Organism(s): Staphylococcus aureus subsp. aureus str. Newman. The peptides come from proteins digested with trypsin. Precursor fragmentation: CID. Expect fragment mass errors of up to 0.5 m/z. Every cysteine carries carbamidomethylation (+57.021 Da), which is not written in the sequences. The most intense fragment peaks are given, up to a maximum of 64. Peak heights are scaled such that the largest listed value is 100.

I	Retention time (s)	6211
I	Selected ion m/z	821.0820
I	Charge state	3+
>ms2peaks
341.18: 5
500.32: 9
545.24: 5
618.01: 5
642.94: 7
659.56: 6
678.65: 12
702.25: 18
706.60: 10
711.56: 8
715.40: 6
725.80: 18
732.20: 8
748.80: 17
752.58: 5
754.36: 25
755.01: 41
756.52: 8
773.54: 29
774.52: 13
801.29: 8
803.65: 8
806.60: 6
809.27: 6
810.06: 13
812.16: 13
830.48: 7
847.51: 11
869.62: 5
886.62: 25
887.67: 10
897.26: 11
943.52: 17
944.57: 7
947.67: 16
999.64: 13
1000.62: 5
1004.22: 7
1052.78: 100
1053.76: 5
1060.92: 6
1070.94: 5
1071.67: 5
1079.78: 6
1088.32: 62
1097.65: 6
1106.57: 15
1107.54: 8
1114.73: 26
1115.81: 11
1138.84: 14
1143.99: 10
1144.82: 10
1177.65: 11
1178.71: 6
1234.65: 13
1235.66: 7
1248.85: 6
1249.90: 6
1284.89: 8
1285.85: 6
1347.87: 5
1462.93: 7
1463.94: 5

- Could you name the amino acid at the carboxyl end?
  R = arginine.

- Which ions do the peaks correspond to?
    500.32 y8^2+
  618.01 b11^2+
  642.94 y11^2+
  659.56 y5
  678.65 y12^2+
  715.40 b6
  732.20 b13^2+
  756.52 y6-NH3
  773.54 y6
  774.52 y6 13C
  830.48 b7
  869.62 y7-NH3
  886.62 y7
  887.67 y7 13C
  943.52 b8
  944.57 b8 13C
  999.64 y8
  1000.62 y8 13C
  1079.78 b19^2+
  1097.65 y9-NH3
  1106.57 b9
  1107.54 b9 13C
  1114.73 y9
  1115.81 y9 13C
  1143.99 b20^2+
  1177.65 b10
  1178.71 b10 13C
  1234.65 b11
  1235.66 b11 13C
  1284.89 y11
  1285.85 y11 13C

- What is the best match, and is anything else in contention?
  AEERNDDLYAGIDLINNKLER
Probability: 0.99

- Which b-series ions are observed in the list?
  b6, b7, b8, b9, b10, b11, b13, b19 and b20.

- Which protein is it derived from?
  Ribosome hibernation promotion factor (hpf, Q99VM3), residues 67 to 87.

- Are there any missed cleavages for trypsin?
  Yes; the enzyme missed 2, after R4 and K18.